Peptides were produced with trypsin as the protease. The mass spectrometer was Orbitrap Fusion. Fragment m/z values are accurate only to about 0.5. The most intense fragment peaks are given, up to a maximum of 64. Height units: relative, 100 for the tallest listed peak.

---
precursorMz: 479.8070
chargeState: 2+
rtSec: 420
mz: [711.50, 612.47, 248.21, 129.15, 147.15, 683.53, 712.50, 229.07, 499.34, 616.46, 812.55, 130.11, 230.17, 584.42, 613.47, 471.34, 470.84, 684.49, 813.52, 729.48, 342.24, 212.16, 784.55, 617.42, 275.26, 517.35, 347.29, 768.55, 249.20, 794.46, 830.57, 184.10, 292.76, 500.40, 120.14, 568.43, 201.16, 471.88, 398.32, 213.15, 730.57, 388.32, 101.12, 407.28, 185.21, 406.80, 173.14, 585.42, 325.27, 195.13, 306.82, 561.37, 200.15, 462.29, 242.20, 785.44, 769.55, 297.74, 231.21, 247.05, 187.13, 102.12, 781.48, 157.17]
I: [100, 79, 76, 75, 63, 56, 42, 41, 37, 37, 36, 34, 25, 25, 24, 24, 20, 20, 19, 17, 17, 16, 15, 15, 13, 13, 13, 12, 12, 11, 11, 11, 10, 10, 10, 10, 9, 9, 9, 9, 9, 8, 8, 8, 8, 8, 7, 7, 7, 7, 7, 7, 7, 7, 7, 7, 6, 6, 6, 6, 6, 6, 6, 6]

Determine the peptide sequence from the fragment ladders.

Neutral mass 957.599 Da (precursor m/z 479.8070, 2+).

Reading the y ions from the C-terminus, with water plus a proton (19.018) as the start:
y1 147.15: +128.13 = K/Q
y2 248.21: +101.06 = T
y3 347.29: +99.08 = V
y5 561.37: +214.08 = a gap that could be D + V, or L/I + T
Gap between the last y ion and the whole peptide (MH+): 397.24 = an unread stretch

b series, N-terminal residue first, counted from a proton (1.007):
b? 398.32: +397.31 = an unread stretch
b? 499.34: +101.02 = T
b? 612.47: +113.13 = L/I
b? 711.50: +99.03 = V
b? 812.55: +101.05 = T
The last b ion falls 128.05 short of MH+ minus water, which corresponds to K/Q

Combined: [397.31]TLVT(K/Q). These steps give only the mass of each gap. L is written for L/I.

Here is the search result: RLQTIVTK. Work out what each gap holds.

RLQ accounts for the 397.31 gap (calc. 397.244).
Calculated mass 957.597 Da; observed 957.599 Da.

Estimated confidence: almost certain
Peak labels: 147.15: y1 | 248.21: y2 | 347.29: y3 | 561.37: y5 | 398.32: b3 | 499.34: b4 | 612.47: b5 | 711.50: b6 | 812.55: b7 | 406.80: b7 2+ | 794.46: b7-H2O | 242.20: a2 | 584.42: a5 | 129.15: a1 or y1-H2O | 784.55: y7-H2O or a7 | 470.84: precursor-H2O 2+ | 500.40: b4 iso1 | 613.47: b5 iso1 | 712.50: b6 iso1 | 813.52: b7 iso1